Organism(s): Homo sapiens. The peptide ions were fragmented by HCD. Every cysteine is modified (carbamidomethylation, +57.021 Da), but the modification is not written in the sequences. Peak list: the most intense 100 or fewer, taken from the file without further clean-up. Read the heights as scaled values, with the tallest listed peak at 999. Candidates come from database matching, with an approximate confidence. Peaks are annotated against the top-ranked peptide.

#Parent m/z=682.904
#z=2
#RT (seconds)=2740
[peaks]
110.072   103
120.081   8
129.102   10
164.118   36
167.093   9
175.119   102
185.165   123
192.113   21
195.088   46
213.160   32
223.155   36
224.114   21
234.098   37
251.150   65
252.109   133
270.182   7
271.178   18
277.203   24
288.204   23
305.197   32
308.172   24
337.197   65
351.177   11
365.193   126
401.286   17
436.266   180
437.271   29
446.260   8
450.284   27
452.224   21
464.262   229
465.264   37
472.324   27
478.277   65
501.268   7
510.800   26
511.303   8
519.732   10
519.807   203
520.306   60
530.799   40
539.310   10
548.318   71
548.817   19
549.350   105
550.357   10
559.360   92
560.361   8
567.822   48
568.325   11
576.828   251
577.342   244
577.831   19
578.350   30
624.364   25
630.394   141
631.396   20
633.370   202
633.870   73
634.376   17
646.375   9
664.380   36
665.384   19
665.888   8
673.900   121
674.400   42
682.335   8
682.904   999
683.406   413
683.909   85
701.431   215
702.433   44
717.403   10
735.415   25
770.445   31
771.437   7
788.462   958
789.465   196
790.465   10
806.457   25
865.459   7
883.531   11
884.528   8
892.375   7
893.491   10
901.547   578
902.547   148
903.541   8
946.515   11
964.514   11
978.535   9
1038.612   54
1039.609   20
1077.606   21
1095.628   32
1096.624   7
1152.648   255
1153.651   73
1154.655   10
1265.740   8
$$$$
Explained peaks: 175.119 is y1+ +R | 288.204 is y2+ +L | 401.286 is y3+ +L | 472.324 is y4+ +A | 559.360 is y5+ +S | 630.394 is y6+ +A | 701.431 is y7+ +A | 788.462 is y8+ +S | 901.547 is y9+ +L | 1038.612 is y10+ +H | 519.807 is y10++ | 1095.628 is y11+ +G | 548.318 is y11++ | 1152.648 is y12+ +G | 576.828 is y12++ | 1265.740 is y13+ +L | 633.370 is y13++ | 213.160 is b2+ +VL | 270.182 is b3+ +G | 464.262 is b5+ +GH | 577.342 is b6+ +L | 664.380 is b7+ +S | 735.415 is b8+ +A | 806.457 is b9+ +A | 893.491 is b10+ +S | 964.514 is b11+ +A | 1077.606 is b12+ +L | 539.310 is b12++ | 271.178 is y2-NH3+ | 770.445 is y8-H2O+ | 771.437 is y8-NH3+ | 883.531 is y9-H2O+ | 510.800 is y10-H2O++ | 567.822 is y12-H2O++ | 624.364 is y13-H2O++ | 717.403 is b8-H2O+ | 946.515 is b11-H2O+ | 185.165 is a2+ | 436.266 is a5+ | 549.350 is a6+ | 673.900 is precursor-H2O++ | 682.904 is precursor++ | 167.093 is GH-CO internal | 195.088 is GH internal | 223.155 is HL-CO internal | 251.150 is HL internal | 252.109 is GGH internal | 308.172 is GHL internal | 365.193 is LGGH internal | 110.072 is imm. H | 437.271 is a5+ isotope | 465.264 is b5+ isotope | 511.303 is y10-H2O++ isotope | 520.306 is y10++ isotope | 548.817 is y11++ isotope | 550.357 is a6+ isotope | 560.361 is y5+ isotope | 568.325 is y12-H2O++ isotope | 578.350 is b6+ isotope | 631.396 is y6+ isotope | 633.870 is y13++ isotope | 634.376 is y13++ 2nd isotope | 665.384 is b7+ isotope | 674.400 is precursor-H2O++ isotope | 683.406 is precursor++ isotope | 683.909 is precursor++ 2nd isotope | 702.433 is y7+ isotope | 789.465 is y8+ isotope | 790.465 is y8+ 2nd isotope | 884.528 is y9-H2O+ isotope | 902.547 is y9+ isotope | 1039.609 is y10+ isotope | 1096.624 is y11+ isotope | 1153.651 is y12+ isotope | 1154.655 is y12+ 2nd isotope
Call: VLGGHLSAASALLR [0.99]
Chemical formula: C60H105N19O17
Theoretical neutral mass: 1363.7936 Da
Share of listed intensity explained: 94%
Protein's organism: Homo sapiens
Precursor neutral mass: 1363.793 Da